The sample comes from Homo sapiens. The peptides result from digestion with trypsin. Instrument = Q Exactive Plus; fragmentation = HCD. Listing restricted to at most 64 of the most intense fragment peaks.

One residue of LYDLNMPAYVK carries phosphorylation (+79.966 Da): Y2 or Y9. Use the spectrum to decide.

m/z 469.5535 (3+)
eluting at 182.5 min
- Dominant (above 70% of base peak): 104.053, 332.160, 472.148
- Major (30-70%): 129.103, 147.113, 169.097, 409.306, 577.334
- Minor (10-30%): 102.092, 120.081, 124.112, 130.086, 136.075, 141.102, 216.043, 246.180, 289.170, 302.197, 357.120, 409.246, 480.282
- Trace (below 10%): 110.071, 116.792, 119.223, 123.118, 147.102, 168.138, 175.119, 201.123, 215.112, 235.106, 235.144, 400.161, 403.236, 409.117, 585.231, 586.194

LY[+79.9663]DLNMPAYVK, with Y2 as the site. Y2 fits b2 at 357.120, b3 at 472.148 and y5 at 577.334; the alternative, Y9, fails to.

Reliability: confident
Assignments:
147.11 → y1 +K
246.18 → y2 +V
409.25 → y3 +Y
480.28 → y4 +A
577.33 → y5 +P
289.17 → y5 2+
357.12 → b2 +LY[+79.9663]
472.15 → b3 +D
585.23 → b4 +L
129.10 → y1-H2O
130.09 → y1-NH3
141.10 → internal PA-CO
169.10 → internal PA
235.11 → internal AY
332.16 → internal PAY
586.19 → internal Y[+79.9663]DLN
104.05 → immonium M
136.08 → immonium Y
216.04 → immonium Y(ph)